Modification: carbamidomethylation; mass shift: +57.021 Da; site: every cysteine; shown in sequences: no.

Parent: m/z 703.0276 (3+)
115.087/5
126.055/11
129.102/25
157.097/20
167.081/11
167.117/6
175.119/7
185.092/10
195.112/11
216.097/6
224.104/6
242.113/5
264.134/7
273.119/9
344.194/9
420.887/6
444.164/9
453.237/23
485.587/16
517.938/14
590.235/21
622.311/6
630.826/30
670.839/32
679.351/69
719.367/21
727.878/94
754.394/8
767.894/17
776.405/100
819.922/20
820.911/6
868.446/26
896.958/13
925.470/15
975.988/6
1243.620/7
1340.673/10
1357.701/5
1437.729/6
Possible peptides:
* GVTGGPSPPPPAASRYGQTPGR (probable, 90%)
Modified residues: none | Formula: C91H143N29O29 | Calculated monoisotopic mass: 2106.0606 Da | Precursor mass error: +0.2 ppm | Precursor neutral mass: 2106.061 Da | Order not shown by the fragments: G1-V2, P11-G21
Fragment matches: 129.102 (a2), 157.097 (b2), 167.081 (int(PS-H2O)), 167.117 (int(PP-CO)), 175.119 (y1), 185.092 (int(PS)), 195.112 (int(PP)), 216.097 (int(TGG)), 224.104 (int(GPS-H2O)), 242.113 (int(GPS)), 622.311 (y12-NH3^2), 630.826 (y12^2), 670.839 (y13-NH3^2), 679.351 (y13^2), 719.367 (y14-NH3^2), 727.878 (y14^2), 767.894 (y15-NH3^2), 776.405 (y15^2), 819.922 (y16^2), 868.446 (y17^2), 896.958 (y18^2), 925.470 (y19^2), 975.988 (y20^2), 1243.620 (y12-NH3), 1340.673 (y13-NH3), 1357.701 (y13), 1437.729 (y14-NH3)

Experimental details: The sample: run type: standard. Which fragmentation method? HCD. The sample consists of synthetic peptides.